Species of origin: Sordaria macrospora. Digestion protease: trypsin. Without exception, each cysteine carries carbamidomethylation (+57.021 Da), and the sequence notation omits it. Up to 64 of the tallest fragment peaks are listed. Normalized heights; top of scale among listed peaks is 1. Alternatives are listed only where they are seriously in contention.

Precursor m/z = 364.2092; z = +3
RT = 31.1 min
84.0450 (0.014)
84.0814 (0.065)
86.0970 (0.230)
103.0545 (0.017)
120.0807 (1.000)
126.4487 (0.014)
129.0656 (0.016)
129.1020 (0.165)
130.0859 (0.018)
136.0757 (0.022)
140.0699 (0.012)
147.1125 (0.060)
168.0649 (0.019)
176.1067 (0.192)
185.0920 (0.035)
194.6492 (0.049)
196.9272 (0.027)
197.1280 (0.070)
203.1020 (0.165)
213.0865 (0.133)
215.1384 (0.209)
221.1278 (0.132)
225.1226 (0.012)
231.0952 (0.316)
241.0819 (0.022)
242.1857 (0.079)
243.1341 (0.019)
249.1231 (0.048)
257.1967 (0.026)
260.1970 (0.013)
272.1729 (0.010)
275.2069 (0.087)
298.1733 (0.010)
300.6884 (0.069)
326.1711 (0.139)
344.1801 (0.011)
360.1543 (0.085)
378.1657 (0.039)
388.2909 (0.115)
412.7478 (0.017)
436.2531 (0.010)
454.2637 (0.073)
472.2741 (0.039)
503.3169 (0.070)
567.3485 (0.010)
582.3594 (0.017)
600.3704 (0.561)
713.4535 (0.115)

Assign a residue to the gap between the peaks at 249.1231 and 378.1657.
Observed difference: 129.0426. Matching residue: glutamate (E). Residue mass: 129.0426.

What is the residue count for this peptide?
It has 9 residues.

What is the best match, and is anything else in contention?
1. FTEIPDLKK 99%

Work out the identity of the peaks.
84.05: imm(E-H2O), 84.08: imm(K-NH3), 86.10: imm(L/I), 120.08: imm(F), 129.10: y1-H2O, 130.09: y1-NH3, 147.11: y1, 185.09: int PD-CO, 194.65: y3++, 203.10: int TE-CO, 213.09: int PD, 215.14: int EI-CO, 221.13: a2, 225.12: int EI-H2O, 231.10: int TE, 242.19: int LK, 243.13: int EI, 249.12: b2, 257.20: y2-H2O, 275.21: y2, 300.69: y5++, 326.17: int IPD, 344.18: int TEI, 360.15: b3-H2O, 378.17: b3, 388.29: y3, 412.75: y7-H2O++, 454.26: int PDLK, 472.27: y8++, 503.32: y4, 582.36: y5-H2O, 600.37: y5, 713.45: y6

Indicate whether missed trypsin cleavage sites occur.
The enzyme failed to cut after K8, giving a count of 1.

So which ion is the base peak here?
The peak at m/z 120.0807 is assigned to imm(F), which represents the immonium ion of phenylalanine.

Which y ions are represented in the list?
y1, y2, y3, y4, y5, y6 and y8.